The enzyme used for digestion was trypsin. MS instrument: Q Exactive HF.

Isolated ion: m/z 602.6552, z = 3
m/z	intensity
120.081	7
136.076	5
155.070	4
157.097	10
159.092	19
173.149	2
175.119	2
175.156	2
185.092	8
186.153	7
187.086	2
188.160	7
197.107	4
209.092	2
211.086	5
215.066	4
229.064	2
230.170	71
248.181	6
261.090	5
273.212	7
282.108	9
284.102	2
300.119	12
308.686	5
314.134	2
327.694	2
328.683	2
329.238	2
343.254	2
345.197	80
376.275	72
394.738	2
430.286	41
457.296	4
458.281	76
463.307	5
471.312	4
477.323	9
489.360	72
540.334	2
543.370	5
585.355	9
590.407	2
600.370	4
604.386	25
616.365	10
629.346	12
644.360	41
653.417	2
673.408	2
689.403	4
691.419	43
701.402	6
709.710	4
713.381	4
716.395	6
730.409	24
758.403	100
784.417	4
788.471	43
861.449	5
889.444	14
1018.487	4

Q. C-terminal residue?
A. K, lysine.

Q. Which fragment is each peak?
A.
157.097  int PS-CO
159.092  imm. W
185.092  int PS
230.170  intact tag
261.090  int ME
282.108  int PSD-H2O
300.119  int PSD
314.134  int EPS
345.197  b1
376.275  y1
394.738  y5 2+
430.286  a2
458.281  b2
489.360  y2
604.386  y3
616.365  a3
644.360  b3
673.408  y4-H2O
691.419  y4
730.409  a4
758.403  b4
788.471  y5
861.449  a5
889.444  b5
1018.487  b6

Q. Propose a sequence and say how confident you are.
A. (tmt)-DIWNMEPSDLK(tmt) - firm

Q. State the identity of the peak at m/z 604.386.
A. Assignment for m/z 604.386: y3, i.e. the last 3 residues (DLK), charge 1+.

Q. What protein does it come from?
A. Glycogen phosphorylase, liver form (Pygl, Q9ET01), residues 824 to 834.